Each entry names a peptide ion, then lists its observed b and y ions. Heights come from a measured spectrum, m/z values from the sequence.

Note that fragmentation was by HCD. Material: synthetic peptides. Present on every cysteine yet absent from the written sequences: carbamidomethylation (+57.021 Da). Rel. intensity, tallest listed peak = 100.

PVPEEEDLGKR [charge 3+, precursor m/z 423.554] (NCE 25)
175.119,2 [y1]
180.621,1 [y3^2]
197.128,16 [b2]
237.163,2 [y4^2]
294.181,1 [b3]
294.677,1 [y5^2]
303.214,1 [y2]
359.198,1 [y6^2]
360.235,3 [y3]
423.224,1 [b4]
423.719,2 [y7^2]
473.319,3 [y4]
488.241,2 [y8^2]
536.767,100 [y9^2]
552.266,1 [b5]
586.301,3 [y10^2]
588.346,1 [y5]
681.309,1 [b6]
717.389,1 [y6]
796.336,1 [b7]
846.432,4 [y7]
975.474,2 [y8]

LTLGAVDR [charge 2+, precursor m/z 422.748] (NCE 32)
175.119,27 [y1]
215.139,28 [b2]
290.146,3 [y2]
315.682,3 [y6^2]
366.206,1 [y7^2]
389.214,9 [y3]
460.251,13 [y4]
517.273,92 [y5]
630.357,100 [y6]
731.405,32 [y7]

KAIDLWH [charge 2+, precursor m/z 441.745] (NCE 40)
156.077,100 [y1]
200.139,4 [b2]
313.223,3 [b3]
342.156,21 [y2]
428.250,3 [b4]
455.240,3 [y3]
541.334,2 [b5]
570.267,4 [y4]
683.351,2 [y5]
754.388,3 [y6]

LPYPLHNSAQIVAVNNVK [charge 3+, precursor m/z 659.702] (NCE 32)
147.113,11 [y1]
211.144,34 [b2]
246.181,5 [y2]
360.224,12 [y3]
372.224,3 [y7^2]
374.207,13 [b3]
418.227,6 [b7^2]
461.743,10 [b8^2]
471.260,7 [b4]
474.267,33 [y4]
497.261,10 [b9^2]
561.291,62 [b10^2]
573.336,38 [y5]
584.344,2 [b5]
617.833,10 [b11^2]
644.373,100 [y6]
667.367,2 [b12^2]
697.381,18 [y13^2]
702.885,2 [b13^2]
721.403,8 [b6]
743.441,90 [y7]
802.449,45 [y15^2]
835.446,5 [b7]
856.525,32 [y8]
883.981,18 [y16^2]
922.478,3 [b8]
932.507,6 [y17^2]
984.584,11 [y9]
993.515,26 [b9]
1055.621,4 [y10]
1121.574,34 [b10]
1142.653,4 [y11]
1234.658,8 [b11]
1256.696,4 [y12]
1393.755,2 [y13]

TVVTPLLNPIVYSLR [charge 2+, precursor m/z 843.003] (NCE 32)
175.119,20 [y1]
201.123,100 [b2]
300.192,36 [b3]
375.235,3 [y3]
401.239,34 [b4]
538.298,8 [y4]
642.887,70 [y11^2]
693.411,23 [y12^2]
847.504,43 [y7]
961.547,39 [y8]
1074.631,18 [y9]
1284.767,86 [y11]
1385.815,16 [y12]
1484.884,8 [y13]

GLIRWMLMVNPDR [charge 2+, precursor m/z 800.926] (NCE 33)
171.113,5 [b2]
175.119,100 [y1]
387.199,16 [y3]
440.298,14 [b4]
501.242,5 [y4]
600.310,6 [y5]
731.350,8 [y6]
844.435,18 [y7]
870.502,8 [b7]
975.475,26 [y8]
1001.542,7 [b8]
1100.611,8 [b9]
1161.554,31 [y9]
1214.654,30 [b10]
1426.733,48 [b12]